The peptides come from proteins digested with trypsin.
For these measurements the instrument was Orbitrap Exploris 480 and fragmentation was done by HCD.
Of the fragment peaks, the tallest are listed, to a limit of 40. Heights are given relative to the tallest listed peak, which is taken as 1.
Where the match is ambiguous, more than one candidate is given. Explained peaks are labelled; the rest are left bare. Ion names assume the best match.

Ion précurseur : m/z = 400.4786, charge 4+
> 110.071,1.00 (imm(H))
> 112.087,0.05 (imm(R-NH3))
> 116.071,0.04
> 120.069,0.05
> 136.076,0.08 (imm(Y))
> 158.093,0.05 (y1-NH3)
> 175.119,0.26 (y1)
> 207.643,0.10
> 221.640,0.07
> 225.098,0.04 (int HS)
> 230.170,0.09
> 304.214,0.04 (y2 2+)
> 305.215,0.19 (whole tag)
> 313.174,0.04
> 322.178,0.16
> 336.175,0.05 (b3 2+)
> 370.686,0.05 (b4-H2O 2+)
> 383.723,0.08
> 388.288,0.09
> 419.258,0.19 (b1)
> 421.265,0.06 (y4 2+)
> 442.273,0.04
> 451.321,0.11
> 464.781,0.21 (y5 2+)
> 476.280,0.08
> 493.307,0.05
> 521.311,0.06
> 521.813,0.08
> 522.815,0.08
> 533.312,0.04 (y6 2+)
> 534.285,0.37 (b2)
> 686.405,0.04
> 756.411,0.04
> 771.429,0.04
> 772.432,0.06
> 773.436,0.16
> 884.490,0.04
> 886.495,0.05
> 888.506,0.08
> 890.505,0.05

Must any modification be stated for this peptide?
Yes. Modification entry: a TMTpro tag on the N-terminus and a TMTpro tag on K7.

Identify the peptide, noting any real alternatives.
1. [TMTpro]-NDHSAYK[TMTpro]R - 99%

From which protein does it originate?
Cytoplasmic FMR1-interacting protein 1 (CYFIP1, Q7L576), residues 183 to 190; number of other genes with the same peptide: 1.

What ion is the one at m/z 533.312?
m/z 533.312, ion y6 2+, the last 6 residues (HSAYKR), charge 2+.